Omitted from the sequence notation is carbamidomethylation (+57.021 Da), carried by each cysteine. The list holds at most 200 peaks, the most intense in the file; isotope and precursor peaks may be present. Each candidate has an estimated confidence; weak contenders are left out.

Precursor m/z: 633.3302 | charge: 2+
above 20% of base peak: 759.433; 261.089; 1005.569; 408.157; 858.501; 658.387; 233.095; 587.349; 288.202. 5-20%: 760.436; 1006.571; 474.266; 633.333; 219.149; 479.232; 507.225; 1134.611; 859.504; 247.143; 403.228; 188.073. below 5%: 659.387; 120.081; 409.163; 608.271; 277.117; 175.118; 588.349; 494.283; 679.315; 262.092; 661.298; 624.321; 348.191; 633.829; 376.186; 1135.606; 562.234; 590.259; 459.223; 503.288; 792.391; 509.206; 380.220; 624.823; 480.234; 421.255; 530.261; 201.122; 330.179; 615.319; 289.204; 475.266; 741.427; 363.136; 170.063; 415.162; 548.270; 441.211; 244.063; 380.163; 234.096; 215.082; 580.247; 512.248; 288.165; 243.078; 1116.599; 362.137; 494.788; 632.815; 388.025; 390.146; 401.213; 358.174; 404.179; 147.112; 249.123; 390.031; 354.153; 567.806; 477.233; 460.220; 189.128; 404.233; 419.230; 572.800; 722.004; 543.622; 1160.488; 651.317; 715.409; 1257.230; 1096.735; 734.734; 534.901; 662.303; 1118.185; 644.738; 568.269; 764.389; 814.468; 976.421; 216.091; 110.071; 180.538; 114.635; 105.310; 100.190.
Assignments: 120.08 -> immonium F; 175.12 -> y1; 201.12 -> internal VT; 219.15 -> internal FV-CO; 233.10 -> a2; 234.10 -> a2 isotope; 243.08 -> b2-H2O; 247.14 -> internal FV; 249.12 -> internal EF-CO; 261.09 -> b2; 262.09 -> b2 isotope; 277.12 -> internal EF; 288.20 -> y2; 289.20 -> y2 isotope; 330.18 -> internal FVT-H2O; 348.19 -> internal FVT; 358.17 -> internal EFV-H2O; 376.19 -> internal EFV; 380.16 -> a3; 380.22 -> y7++; 390.15 -> b3-H2O; 403.23 -> y3; 404.23 -> y3 isotope; 408.16 -> b3; 409.16 -> b3 isotope; 419.23 -> internal FVTA; 474.27 -> y4; 475.27 -> y4 isotope; 477.23 -> internal EFVT; 479.23 -> a4; 480.23 -> a4 isotope; 494.28 -> y9-H2O++; 494.79 -> y9-H2O++ isotope; 503.29 -> y9++; 507.23 -> b4; 567.81 -> y10++; 587.35 -> y5; 588.35 -> y5 isotope; 590.26 -> b5-H2O; 608.27 -> b5; 624.32 -> p-H2O++; 624.82 -> p-H2O++ isotope; 633.33 -> p++; 633.83 -> p++ isotope; 651.32 -> a6; 658.39 -> y6; 659.39 -> y6 isotope; 661.30 -> b6-H2O; 662.30 -> b6-H2O isotope; 679.32 -> b6; 741.43 -> y7-H2O; 759.43 -> y7; 760.44 -> y7 isotope; 792.39 -> b7; 858.50 -> y8; 859.50 -> y8 isotope; 1005.57 -> y9; 1006.57 -> y9 isotope; 1116.60 -> y10-H2O; 1134.61 -> y10; 1135.61 -> y10 isotope
Potential peptides: {"MEFVTALADLR": "99%"}
Modifications: none
Molecular formula: C56H92N14O17S
Calculated mass: 1264.6486 Da
Matched intensity: 93%
Bonds covered: 10 of 10
Neutral mass: 1264.646 Da
Residues the ladder does not order: none

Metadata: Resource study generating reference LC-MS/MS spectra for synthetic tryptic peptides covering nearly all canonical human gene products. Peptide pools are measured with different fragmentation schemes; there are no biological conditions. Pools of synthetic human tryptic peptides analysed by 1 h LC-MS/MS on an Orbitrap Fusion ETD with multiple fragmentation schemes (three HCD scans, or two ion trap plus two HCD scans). Recorded for this sample: run type: standard. The fragmentation method was HCD. Sample: chemically synthesised peptides.